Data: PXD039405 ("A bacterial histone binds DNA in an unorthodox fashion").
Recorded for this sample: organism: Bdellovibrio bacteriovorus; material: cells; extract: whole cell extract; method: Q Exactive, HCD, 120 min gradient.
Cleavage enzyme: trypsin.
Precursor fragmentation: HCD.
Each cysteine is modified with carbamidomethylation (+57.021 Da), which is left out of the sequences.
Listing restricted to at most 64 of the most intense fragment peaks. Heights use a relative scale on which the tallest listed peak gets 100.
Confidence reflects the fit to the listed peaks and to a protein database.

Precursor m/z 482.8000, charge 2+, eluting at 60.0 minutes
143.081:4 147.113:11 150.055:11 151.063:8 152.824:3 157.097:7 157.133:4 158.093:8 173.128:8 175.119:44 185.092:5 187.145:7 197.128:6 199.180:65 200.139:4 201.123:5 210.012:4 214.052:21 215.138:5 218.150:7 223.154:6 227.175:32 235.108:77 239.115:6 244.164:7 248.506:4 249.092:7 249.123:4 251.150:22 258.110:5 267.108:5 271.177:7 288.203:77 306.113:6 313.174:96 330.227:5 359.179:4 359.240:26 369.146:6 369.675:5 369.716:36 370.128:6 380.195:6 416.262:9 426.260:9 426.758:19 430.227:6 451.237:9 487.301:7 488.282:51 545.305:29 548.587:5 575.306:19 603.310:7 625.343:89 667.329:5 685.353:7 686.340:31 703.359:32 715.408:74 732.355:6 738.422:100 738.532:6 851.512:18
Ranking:
1) ILLHEALR (confidence 95%)
Elemental formula: C44H77N13O11
Calculated monoisotopic mass: 963.5866 Da
Precursor mass error: -1.1 ppm
Share of listed intensity explained: 57%
Bond coverage: 7 of 7
Order not shown by the fragments: none
Peak identities:
* 158.093 = y(1)-NH3
* 175.119 = y(1)
* 199.180 = a(2)
* 223.154 = int(LH-CO)
* 227.175 = b(2)
* 239.115 = int(HE-CO)
* 251.150 = int(LH)
* 267.108 = int(HE)
* 271.177 = y(2)-NH3
* 288.203 = y(2)
* 313.174 = y(5)^2
* 359.240 = y(3)
* 369.716 = y(6)^2
* 380.195 = int(LHE)
* 426.260 = y(7)^2
* 488.282 = y(4)
* 625.343 = y(5)
* 738.422 = y(6)
* 851.512 = y(7)